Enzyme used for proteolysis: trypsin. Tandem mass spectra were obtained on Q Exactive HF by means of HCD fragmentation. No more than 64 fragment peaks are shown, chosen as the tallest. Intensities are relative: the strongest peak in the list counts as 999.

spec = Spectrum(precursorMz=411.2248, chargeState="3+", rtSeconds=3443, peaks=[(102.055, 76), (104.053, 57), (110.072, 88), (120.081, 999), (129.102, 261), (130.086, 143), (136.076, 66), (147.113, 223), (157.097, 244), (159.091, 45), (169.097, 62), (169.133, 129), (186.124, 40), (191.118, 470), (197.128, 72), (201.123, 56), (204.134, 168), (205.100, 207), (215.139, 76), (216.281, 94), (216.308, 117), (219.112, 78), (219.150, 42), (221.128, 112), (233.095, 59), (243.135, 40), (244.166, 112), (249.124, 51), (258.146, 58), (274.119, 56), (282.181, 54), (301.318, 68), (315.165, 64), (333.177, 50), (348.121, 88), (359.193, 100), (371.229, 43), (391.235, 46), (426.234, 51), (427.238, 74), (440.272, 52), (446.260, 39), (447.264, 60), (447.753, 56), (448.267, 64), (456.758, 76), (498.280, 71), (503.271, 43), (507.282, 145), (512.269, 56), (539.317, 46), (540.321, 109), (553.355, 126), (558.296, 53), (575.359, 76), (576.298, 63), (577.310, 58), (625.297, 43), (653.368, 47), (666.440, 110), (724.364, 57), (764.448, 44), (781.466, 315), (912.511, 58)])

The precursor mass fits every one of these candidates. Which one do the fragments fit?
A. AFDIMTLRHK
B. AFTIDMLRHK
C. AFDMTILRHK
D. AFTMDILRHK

The answer is D, AFTMDILRHK.

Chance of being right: 0.99
Peaks accounted for:
147.113 → y1 +K
440.272 → y3 +RH
553.355 → y4 +L
666.440 → y5 +I
781.466 → y6 +D
391.235 → y6^2
912.511 → y7 +M
456.758 → y7^2
507.282 → y8^2 +T
219.112 → b2 +AF
129.102 → y1-H2O
130.086 → y1-NH3
447.753 → y7-H2O^2
498.280 → y8-H2O^2
191.118 → a2
205.100 → int(TM-CO)
221.128 → int(FT-CO)
233.095 → int(TM)
249.124 → int(FT)
348.121 → int(TMD)
104.053 → imm M
110.072 → imm H
120.081 → imm F